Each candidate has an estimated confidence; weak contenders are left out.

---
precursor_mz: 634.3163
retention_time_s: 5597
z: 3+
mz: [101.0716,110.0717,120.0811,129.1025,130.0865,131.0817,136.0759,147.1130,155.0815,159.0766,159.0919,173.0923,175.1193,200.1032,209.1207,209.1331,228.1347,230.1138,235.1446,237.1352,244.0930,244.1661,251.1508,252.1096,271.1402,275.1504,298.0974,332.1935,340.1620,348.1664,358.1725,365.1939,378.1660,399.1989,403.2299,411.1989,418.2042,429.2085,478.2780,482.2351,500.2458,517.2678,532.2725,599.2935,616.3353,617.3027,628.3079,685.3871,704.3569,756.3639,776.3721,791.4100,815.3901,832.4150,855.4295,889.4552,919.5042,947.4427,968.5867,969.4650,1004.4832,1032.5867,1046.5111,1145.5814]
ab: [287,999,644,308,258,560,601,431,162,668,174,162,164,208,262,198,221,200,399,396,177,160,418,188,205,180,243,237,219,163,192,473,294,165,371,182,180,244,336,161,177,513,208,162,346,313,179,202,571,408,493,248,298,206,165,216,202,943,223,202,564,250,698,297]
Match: SAAGAAAQQVVDQATEAGQK, firm
Modifications: none | Taxon: Homo sapiens | Observed mass: 1899.927 Da
Marked peaks:
y(9): 947.4427
y(10): 1046.5111
b(2): 159.0766
y(7): 704.3569
a(2): 131.0817
y(1): 147.1130
b(9): 756.3639
y(4): 403.2299
y(1)-H2O: 129.1025
y(8)-NH3: 815.3901
y(11): 1145.5814
imm. Q: 101.0716
y(1)-NH3: 130.0865
b(6): 429.2085
y(3): 332.1935
b(5)-H2O: 340.1620
y(5): 532.2725
int(AAG): 200.1032
y(8): 832.4150
int(AAQ): 271.1402
b(3): 230.1138
b(5): 358.1725
b(6)-H2O: 411.1989
b(8): 628.3079
b(7): 500.2458
int(AAQQ): 399.1989
b(10): 855.4295
b(7)-H2O: 482.2351

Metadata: The material is from Homo sapiens. Dissociation method: HCD.